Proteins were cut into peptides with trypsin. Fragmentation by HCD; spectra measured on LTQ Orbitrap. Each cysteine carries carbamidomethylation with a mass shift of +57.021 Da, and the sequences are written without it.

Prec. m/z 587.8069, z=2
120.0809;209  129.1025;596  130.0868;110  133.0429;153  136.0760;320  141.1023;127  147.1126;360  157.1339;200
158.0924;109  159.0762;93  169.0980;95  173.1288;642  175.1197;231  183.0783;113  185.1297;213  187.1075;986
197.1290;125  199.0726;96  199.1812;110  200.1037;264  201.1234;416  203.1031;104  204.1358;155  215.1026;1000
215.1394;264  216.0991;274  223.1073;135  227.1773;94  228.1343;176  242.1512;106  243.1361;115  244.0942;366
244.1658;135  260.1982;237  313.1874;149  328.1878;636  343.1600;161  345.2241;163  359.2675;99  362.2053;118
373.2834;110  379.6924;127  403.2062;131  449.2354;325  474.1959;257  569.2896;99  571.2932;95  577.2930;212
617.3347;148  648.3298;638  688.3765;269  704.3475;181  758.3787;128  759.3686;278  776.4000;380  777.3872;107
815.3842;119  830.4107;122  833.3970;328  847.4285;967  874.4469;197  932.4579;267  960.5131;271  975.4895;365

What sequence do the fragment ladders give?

Given a precursor m/z of 587.8069 and a charge of 2+, the neutral mass equals 1173.599 Da.

The y-ion series, read from the C-terminus, with a start of 19.018 (water plus a proton):
y1 147.1126: +128.0948 = K
y2 204.1358: +57.0232 = G
y4 362.2053: +158.0695 = possibly A + S, or G + T
y5 449.2354: +87.0301 = S
y6 577.2930: +128.0576 = Q
y7 648.3298: +71.0368 = A
y8 776.4000: +128.0702 = Q
y9 847.4285: +71.0285 = A
y10 960.5131: +113.0846 = L/I
From: last y ion; to: whole peptide (MH+); difference: 214.09 = possibly D + V

Stepping through the b ions from the N-terminus, beginning from a proton (1.007):
b2 215.1026: +214.0953 = possibly D + V
b3 328.1878: +113.0852 = L/I

These singly charged ions give only part of the sequence: <214.0953>LAQAQS<158.0695>GK. Mass does not tell L from I, so L stands for either.

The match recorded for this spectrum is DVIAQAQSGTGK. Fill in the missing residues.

214.0953 = DV (calculated 214.095)
158.0695 = GT (calculated 158.069)
Calculated mass 1173.599 Da; observed 1173.599 Da.

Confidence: 99%
Labelled peaks: {"y1-H2O": 129.1025, "y1-NH3": 130.0868, "y1": 147.1126, "internal IA-CO": 157.1339, "internal GT": 159.0762, "internal IA": 185.1297, "a2": 187.1075, "internal AQ": 200.1037, "y2": 204.1358, "b2": 215.1026, "internal QS": 216.0991, "internal IAQ": 313.1874, "b3": 328.1878, "y4": 362.2053, "y8-H2O^2": 379.6924, "y5": 449.2354, "y6": 577.2930, "y7": 648.3298, "y8-H2O": 758.3787, "y8-NH3": 759.3686, "y8": 776.4000, "y9-NH3": 830.4107, "y9": 847.4285, "y10": 960.5131}